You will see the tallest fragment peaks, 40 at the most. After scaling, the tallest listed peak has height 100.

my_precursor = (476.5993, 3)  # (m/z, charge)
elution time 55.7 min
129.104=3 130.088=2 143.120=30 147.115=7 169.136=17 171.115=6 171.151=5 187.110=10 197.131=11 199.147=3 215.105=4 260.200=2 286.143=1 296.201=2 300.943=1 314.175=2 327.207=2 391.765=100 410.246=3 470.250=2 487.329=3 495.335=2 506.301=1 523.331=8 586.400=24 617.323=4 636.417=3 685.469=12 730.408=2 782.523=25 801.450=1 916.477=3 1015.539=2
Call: DVVVVDALFTGHR (90%)
Mods: none
Molecular formula: C64H102N18O19
Calculated mass: 1426.7569 Da
Share of listed intensity explained: 10%
Bond coverage: 8 of 12
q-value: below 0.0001
Precursor neutral mass: 1426.776 Da
Order taken from the database: D1-V2, T10-R13
Identified fragments:
187.110,a2
215.105,b2
617.323,y5
916.477,y8
1015.539,y9
470.250,y4
730.408,y6
314.175,b3
801.450,y7

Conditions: Sample details: material: bacterial cells; medium: meat simulation medium; time: exponential growth phase. Protein cleavage by trypsin. The instrument was Q Exactive HF-X, and the fragmentation method was HCD.